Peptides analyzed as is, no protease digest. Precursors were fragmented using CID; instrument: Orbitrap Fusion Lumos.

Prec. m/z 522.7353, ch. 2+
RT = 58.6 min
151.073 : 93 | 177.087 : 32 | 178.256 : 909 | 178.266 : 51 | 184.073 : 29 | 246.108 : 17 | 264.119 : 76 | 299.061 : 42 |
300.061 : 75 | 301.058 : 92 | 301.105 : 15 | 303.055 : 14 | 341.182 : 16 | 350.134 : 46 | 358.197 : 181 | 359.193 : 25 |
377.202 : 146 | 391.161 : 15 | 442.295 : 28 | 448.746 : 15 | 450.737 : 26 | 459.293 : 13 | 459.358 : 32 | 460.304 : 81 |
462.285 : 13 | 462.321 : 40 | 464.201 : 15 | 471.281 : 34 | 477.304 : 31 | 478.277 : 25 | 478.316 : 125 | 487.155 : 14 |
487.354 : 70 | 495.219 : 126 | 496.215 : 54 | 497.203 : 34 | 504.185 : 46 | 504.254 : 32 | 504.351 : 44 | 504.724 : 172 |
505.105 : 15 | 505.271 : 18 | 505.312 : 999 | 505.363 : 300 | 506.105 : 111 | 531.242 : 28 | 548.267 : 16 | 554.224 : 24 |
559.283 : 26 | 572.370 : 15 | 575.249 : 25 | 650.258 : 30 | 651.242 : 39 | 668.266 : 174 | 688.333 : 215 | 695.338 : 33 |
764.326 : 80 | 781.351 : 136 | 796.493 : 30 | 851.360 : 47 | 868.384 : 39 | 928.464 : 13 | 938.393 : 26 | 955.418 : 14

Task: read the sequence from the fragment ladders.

Precursor neutral mass is 1043.456 Da (m/z 522.7353, charge state 2+).

For the y series, read from the C-terminus and start from water plus a proton (19.018):
y2 177.087: +158.069 = a gap that may be A + S, or G + T (this step gives no order)
y3 264.119: +87.032 = S
y4 377.202: +113.083 = L/I
y6 548.267: +171.065 = a gap that may be G + N (this step gives no order)
y7 695.338: +147.071 = F
What remains between the final y ion and the whole peptide (MH+)? 349.13 = a gap that may be W + Y (this step gives no order)

b ladder as read from the N-terminus, with a proton (1.007) as the base:
b 350.134: +349.127 = a gap that may be W + Y (this step gives no order)
b 497.203: +147.069 = F
b 554.224: +57.021 = G
b 668.266: +114.042 = N
b 781.351: +113.085 = L/I
b 868.384: +87.033 = S
b 955.418: +87.034 = S
The gap from the last b ion to the whole peptide (MH+, less water) is 71.03, which corresponds to A

Sequence with mass gaps: (349.127 Da)FGNLSSA. Each L may be isoleucine.

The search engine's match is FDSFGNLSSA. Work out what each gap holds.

The gap of 349.127 is FDS, calculated 349.127.
The whole peptide comes to 1043.456 Da, against 1043.456 measured.

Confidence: very strong
Interpreted peaks: 177.087 (y2); 246.108 (y3-H2O); 264.119 (y3); 350.134 (b3); 359.193 (y4-H2O); 377.202 (y4); 497.203 (b4); 531.242 (y6-NH3); 548.267 (y6); 554.224 (b5); 650.258 (b6-H2O); 651.242 (b6-NH3); 668.266 (b6); 695.338 (y7); 764.326 (b7-NH3); 781.351 (b7); 851.360 (b8-NH3); 868.384 (b8); 938.393 (b9-NH3); 955.418 (b9)